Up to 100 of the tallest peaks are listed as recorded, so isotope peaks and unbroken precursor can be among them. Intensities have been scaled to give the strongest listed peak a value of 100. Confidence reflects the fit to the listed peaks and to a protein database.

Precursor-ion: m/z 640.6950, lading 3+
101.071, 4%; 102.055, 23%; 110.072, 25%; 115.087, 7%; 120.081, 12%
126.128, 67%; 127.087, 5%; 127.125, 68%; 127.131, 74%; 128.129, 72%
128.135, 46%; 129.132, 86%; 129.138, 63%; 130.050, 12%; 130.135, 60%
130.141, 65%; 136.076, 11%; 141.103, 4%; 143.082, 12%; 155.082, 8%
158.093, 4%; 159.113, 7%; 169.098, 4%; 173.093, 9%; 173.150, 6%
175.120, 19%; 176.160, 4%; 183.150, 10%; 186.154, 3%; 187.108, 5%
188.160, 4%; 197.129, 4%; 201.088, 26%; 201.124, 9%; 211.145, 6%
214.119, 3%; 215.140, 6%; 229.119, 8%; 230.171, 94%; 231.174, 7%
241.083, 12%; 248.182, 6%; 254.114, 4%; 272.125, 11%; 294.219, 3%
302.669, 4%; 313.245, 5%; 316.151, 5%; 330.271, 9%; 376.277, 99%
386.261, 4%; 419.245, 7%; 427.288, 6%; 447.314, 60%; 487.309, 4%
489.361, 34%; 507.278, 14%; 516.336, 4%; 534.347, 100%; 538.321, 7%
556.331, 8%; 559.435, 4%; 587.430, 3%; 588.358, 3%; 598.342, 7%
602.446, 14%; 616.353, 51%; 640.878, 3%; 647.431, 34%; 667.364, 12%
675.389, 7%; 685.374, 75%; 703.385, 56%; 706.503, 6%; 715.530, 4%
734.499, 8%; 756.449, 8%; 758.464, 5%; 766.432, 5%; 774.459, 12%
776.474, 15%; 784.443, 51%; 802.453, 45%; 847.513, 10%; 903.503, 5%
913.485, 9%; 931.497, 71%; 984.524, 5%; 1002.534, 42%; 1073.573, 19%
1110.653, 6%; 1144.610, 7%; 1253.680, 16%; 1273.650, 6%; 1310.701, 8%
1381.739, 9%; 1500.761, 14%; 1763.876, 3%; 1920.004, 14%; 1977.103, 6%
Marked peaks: y(1) (376.277), y(2) (447.314), y(3) (534.347), y(4) (647.431), y(5) (776.474), y(6) (847.513), b(3) (616.353), b(4) (703.385), b(5) (802.453), b(6) (931.497), b(7) (1002.534), b(8) (1073.573), b(9) (1144.610), b(10) (1273.650), y(3)-H2O (516.336), y(5)-H2O (758.464), b(2)-H2O (241.083), b(3)-H2O (598.342), b(4)-H2O (685.374), b(5)-H2O (784.443), b(6)-H2O (913.485), b(7)-H2O (984.524), a(1) (102.055), a(3) (588.358), a(4) (675.389), a(5) (774.459), a(6) (903.503), int AA-CO (115.087), int AA (143.082), int SV-CO (159.113), int SV-H2O (169.098), int EA-CO (173.093), int SV (187.108), int EA (201.088), int LS (201.124), int AAA (214.119), int VE (229.119), int EAA-H2O (254.114), int EAA (272.125), int SVE (316.151), int EK[+229.1629] (487.309), whole tag (230.171), tag reporter (126.128), tag reporter (127.125), tag reporter (127.131), tag reporter (128.129), tag reporter (128.135), tag reporter (129.132), tag reporter (129.138), tag reporter (130.135), tag reporter (130.141), whole tag isotope (231.174)
Match: [+42.0106]-SEK[+229.1629]SVEAAAELSAK[+229.1629] [99%]
PTMs: acetylation on the N-terminus, a TMT 6/10/11-plex tag on K3 and a TMT 6/10/11-plex tag on K14
Formula: C77[13C]8H144N18[15N]2O29
Theoretical neutral mass: 1919.0617 Da
Precursor mass error: +0.8 ppm
Explained intensity: 81%
Bonds covered: 11 of 13
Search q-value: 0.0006
Source protein: Parathymosin (PTMS, P20962)
Residues whose order the peaks leave open: S1-K3

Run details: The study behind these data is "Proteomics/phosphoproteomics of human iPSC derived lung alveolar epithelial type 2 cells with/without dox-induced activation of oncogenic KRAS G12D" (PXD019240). Derived from Homo sapiens. Conditions of this sample: strain: iPSC line with NKX2-1 GFP and SFTPC tdTomato reporters; material: iPSC-derived alveolar epithelial type 2 cells; genotype: doxycycline-inducible KRAS G12D in AAVS1; extract: whole proteome; tmt mix: doxycycline vs vehicle. The digestion used trypsin. Measurements were performed with Q Exactive HF-X as the instrument. Fragment peaks have been charge-reduced to 1+ wherever their charge could be determined.